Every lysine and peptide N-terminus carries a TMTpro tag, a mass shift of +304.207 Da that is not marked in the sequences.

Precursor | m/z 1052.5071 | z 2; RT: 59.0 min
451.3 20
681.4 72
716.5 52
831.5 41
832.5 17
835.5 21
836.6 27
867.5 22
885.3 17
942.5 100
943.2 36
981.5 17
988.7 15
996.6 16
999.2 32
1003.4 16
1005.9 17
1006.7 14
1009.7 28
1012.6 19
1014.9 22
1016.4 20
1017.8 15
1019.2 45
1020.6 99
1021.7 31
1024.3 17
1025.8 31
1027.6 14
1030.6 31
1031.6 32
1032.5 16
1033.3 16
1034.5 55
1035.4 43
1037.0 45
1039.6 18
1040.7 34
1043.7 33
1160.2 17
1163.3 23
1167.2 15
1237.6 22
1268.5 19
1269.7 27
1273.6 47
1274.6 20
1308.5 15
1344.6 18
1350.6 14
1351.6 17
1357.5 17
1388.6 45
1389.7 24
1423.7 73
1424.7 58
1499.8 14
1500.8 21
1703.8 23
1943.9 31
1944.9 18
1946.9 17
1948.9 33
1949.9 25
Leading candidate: GGFDGEYQDDSLDLLR, probability 0.90
Mods: only the fixed ones; Error: -4.0 ppm; Intensity explained: 32%; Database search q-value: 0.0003; Organism: Homo sapiens; Observed mass: 2103.000 Da
Annotation: {"b4": 681.4, "y6": 716.5, "y7": 831.5, "y7 iso1": 832.5, "b6": 867.5, "b7-H2O": 1012.6, "b7": 1030.6, "precursor-H2O++": 1043.7, "y10": 1237.6, "b9": 1273.6, "b9 iso1": 1274.6, "b10": 1388.6, "b10 iso1": 1389.7, "y12": 1423.7, "y12 iso1": 1424.7, "b13": 1703.8}

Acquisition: Source organism: Homo sapiens. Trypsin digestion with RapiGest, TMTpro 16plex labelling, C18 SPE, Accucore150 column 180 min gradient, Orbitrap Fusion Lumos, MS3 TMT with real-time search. Proteins were digested with trypsin. Recorded with CID fragmentation (instrument: Orbitrap Fusion Lumos). Expect fragment mass errors of up to 0.5 m/z.